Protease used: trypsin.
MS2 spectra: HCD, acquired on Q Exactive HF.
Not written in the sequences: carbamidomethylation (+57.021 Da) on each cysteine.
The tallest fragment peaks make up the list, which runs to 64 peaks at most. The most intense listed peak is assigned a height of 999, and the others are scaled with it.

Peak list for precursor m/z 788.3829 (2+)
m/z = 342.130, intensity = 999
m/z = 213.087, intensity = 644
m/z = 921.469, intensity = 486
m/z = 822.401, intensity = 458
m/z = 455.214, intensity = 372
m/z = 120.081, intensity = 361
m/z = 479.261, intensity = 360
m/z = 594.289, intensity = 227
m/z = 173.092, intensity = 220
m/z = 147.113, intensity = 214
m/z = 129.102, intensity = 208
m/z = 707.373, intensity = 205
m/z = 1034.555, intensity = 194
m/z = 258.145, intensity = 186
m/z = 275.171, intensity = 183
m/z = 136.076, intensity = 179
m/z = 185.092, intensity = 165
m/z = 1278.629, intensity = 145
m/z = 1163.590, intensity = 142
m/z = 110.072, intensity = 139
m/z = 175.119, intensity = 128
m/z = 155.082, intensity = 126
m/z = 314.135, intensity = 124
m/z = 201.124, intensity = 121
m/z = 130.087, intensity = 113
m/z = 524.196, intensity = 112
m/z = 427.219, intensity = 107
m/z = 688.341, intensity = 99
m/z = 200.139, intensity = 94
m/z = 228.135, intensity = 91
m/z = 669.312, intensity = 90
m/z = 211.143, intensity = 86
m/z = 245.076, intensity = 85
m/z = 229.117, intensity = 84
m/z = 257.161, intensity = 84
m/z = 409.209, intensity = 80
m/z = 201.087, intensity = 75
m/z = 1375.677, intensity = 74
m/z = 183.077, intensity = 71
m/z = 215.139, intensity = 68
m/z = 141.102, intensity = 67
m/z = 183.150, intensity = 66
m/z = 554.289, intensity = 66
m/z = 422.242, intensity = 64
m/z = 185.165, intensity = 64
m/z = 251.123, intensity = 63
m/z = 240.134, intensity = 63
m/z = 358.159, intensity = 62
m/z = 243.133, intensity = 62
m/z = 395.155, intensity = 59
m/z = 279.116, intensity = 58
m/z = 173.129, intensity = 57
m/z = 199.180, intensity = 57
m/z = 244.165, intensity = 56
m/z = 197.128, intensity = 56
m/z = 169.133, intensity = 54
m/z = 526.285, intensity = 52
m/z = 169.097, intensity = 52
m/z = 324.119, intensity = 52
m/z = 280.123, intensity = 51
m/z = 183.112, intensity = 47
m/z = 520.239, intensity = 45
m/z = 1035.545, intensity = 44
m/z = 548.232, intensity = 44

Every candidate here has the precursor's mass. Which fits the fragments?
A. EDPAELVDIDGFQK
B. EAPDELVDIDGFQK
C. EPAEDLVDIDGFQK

B, i.e. EAPDELVDIDGFQK.

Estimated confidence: confident, 99%
Explained peaks:
120.081 → Imm-F
129.102 → y1-H2O
130.087 → y1-NH3
141.102 → AP-CO internal
147.113 → y1
169.097 → AP internal
173.092 → a2
183.077 → b2-H2O
185.092 → PD-CO internal
201.087 → b2
201.124 → DI-CO internal
213.087 → PD internal
215.139 → EL-CO internal
229.117 → DI internal
243.133 → EL internal
245.076 → DE internal
257.161 → y2-H2O
258.145 → y2-NH3
275.171 → y2
324.119 → PDE-H2O internal
342.130 → PDE internal
358.159 → DEL internal
395.155 → b4-H2O
422.242 → y3
455.214 → PDEL internal
479.261 → y4
524.196 → b5-H2O
594.289 → y5
669.312 → PDELVD internal
688.341 → y12++
707.373 → y6
822.401 → y7
921.469 → y8
1034.555 → y9
1163.590 → y10
1278.629 → y11
1375.677 → y12